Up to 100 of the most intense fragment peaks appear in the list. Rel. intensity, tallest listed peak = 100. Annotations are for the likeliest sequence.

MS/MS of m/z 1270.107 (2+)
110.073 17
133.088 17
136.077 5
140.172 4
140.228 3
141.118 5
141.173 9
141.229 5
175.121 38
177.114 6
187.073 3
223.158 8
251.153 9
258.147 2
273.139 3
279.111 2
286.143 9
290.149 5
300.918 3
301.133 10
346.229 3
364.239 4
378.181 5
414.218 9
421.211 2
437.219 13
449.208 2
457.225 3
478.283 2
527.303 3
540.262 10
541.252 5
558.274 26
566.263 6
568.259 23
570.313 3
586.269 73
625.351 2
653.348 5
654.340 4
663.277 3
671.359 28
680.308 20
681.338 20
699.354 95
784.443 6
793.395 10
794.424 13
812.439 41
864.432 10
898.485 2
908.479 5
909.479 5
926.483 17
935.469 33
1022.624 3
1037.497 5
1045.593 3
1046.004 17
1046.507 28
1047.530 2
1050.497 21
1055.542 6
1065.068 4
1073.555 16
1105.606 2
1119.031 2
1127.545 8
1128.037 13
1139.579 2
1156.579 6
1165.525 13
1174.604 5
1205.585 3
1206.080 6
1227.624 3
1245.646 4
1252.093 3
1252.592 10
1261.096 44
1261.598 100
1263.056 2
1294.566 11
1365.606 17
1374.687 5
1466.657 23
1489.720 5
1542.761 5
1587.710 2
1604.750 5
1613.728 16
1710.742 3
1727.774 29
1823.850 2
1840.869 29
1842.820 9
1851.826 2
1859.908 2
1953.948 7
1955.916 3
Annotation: 175.121: y1, 290.149: y2, 437.219: y3, 566.263: y4, 680.308: y5, 793.395: y6, 864.432: y7, 935.469: y8, 1050.497: y9, 1165.525: y10, 1294.566: y11, 1365.606: y12, 1466.657: y13, 1613.728: y14, 1727.774: y15, 1840.869: y16, 1953.948: y17, 1046.004: y18^2, 1127.545: y19^2, 1205.585: y21^2, 187.073: b2, 286.143: b3, 449.208: b4, 586.269: b5, 699.354: b6, 812.439: b7, 926.483: b8, 1073.555: b9, 1174.604: b10, 1245.646: b11, 1374.687: b12, 1489.720: b13, 1604.750: b14, 1859.908: b17, 663.277: y5-17, 1710.742: y15-17, 1037.497: y18-17^2, 1119.031: y19-17^2, 568.259: b5-18, 681.338: b6-18, 794.424: b7-18, 908.479: b8-18, 1055.542: b9-18, 1227.624: b11-18, 1587.710: b14-17, 258.147: a3, 421.211: a4, 558.274: a5, 671.359: a6, 784.443: a7, 898.485: a8, 1261.096: precursor-18^2, 1261.598: precursor-17^2, 223.158: internal HI-28, 251.153: internal HI, 273.139: internal YH-28, 301.133: internal YH, 364.239: internal HII, 414.218: internal YHI, 457.225: internal GVYH, 478.283: internal HIIN, 527.303: internal YHII, 110.073: imm H, 136.077: imm Y, 909.479: b8-18 13C, 1046.507: y18^2 13C, 1128.037: y19^2 13C, 1206.080: y21^2 13C
Rank 1: EGVYHIINFTAEDDAAINEFDR
Assignment confidence: firm, 99%
Mods: none
Chemical formula: C112H163N29O39
Theoretical neutral mass: 2538.1663 Da
Bond coverage: 21 of 21
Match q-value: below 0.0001
Order not shown by the fragments: none

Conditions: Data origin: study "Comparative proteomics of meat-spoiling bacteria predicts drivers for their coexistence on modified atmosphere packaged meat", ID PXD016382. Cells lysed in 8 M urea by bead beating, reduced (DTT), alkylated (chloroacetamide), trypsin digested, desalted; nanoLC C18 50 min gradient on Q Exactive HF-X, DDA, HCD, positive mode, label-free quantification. Experimental condition: material: bacterial cells; medium: meat simulation medium; time: exponential growth phase. The proteins underwent trypsin digestion. How were the spectra acquired? On Q Exactive HF-X, using HCD.